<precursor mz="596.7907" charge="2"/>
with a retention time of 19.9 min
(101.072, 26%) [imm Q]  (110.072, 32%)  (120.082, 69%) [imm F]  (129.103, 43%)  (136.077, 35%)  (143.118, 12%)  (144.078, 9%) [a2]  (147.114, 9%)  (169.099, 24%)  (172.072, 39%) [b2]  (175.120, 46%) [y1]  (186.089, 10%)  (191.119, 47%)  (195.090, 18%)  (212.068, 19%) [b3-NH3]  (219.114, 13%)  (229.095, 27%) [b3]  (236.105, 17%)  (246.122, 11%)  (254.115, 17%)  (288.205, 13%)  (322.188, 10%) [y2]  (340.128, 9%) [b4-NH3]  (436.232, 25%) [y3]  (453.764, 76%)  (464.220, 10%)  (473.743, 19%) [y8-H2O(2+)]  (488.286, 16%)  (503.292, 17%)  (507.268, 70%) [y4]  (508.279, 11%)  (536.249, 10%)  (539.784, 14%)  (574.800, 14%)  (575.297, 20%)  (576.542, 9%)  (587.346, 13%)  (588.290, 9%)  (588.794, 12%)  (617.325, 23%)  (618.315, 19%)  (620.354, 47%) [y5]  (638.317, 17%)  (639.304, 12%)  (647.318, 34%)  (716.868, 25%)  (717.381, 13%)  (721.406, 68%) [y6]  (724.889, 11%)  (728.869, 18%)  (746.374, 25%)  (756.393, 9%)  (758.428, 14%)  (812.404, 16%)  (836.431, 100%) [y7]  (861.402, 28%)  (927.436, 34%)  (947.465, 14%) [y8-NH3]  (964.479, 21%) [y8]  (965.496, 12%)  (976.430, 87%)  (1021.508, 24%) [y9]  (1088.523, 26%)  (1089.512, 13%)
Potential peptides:
- NGGQDTLANFR: 99%
Modifications: none
Molecular formula: C49H77N17O18
Calculated mass: 1191.5632 Da
Precursor mass error: +3.0 ppm
Matched intensity: 40%
Bonds covered: 9 of 10
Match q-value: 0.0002
Precursor neutral mass: 1191.567 Da
Order taken from the database: N1-G2
Likely co-fragmented peptide: AFDDEELAER/2 at m/z 597.77, with 219.114 b2, 488.286 y4, 617.325 y5, 746.374 y6, 861.402 y7, 976.430 y8

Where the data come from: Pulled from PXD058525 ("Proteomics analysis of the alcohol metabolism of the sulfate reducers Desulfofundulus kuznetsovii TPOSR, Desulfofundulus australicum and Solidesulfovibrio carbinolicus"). Recorded for this sample: material: cells; genotype: wild type; treatment: electron donor: ethanol; dose: 20 mM; medium: sulfate basal medium with cobalt and vitamin B12; time: mid-exponential phase. Proteolysis was carried out with trypsin. Tandem mass spectra were obtained on Orbitrap Exploris 480 by means of HCD fragmentation.